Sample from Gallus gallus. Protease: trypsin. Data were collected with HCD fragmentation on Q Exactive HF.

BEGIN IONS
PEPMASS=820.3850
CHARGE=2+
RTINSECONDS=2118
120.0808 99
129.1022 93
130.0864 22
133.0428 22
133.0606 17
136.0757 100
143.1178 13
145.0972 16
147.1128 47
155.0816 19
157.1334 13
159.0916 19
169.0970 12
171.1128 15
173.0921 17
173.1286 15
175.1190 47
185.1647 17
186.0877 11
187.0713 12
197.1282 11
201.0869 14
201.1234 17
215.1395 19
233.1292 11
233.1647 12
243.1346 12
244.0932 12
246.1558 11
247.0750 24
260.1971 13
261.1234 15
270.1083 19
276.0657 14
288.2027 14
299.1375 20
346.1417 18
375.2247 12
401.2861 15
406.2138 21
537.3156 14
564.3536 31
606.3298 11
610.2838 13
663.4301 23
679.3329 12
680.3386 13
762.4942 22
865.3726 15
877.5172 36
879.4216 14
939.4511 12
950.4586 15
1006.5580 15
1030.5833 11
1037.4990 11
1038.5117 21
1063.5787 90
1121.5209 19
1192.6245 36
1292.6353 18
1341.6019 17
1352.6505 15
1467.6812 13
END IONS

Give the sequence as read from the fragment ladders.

At charge 2+, a precursor m/z of 820.3850 gives a neutral mass of 1638.755 Da.

y series, read from the C-terminus, beginning at water plus a proton (19.018):
y1 175.1190: +156.1012 = R
y2 288.2027: +113.0837 = L/I
y3 401.2861: +113.0834 = L/I
y4 564.3536: +163.0675 = Y
y6 762.4942: +198.1406 = tentatively V + V
y7 877.5172: +115.0230 = D
y8 1006.5580: +129.0408 = E
y9 1063.5787: +57.0207 = G
y10 1192.6245: +129.0458 = E
y11 1352.6505: +160.0260 = C(+57.02)
y12 1467.6812: +115.0307 = D
Spacing between the final y ion and MH+: 172.08 = possibly A + T

Partial sequence: <gap 172.08>DC[+57.0215]EGED<gap 198.1406>YLLR. Read L as L or I.

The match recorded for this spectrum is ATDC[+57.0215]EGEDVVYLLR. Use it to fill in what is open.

172.08 = AT (calculated 172.085)
198.1406 = VV (calculated 198.137)
Calculated mass 1638.756 Da; observed 1638.755 Da.

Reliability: very strong, 99%
Peak labels:
136.0757: imm. Y
1063.5787: y9
175.1190: y1
877.5172: y7
1192.6245: y10
564.3536: y4
133.0428: imm. C(cam)
762.4942: y6
270.1083: b3-H2O
155.0816: b2-H2O
173.0921: b2
145.0972: a2
401.2861: y3
1352.6505: y11
1006.5580: y8
288.2027: y2
1467.6812: y12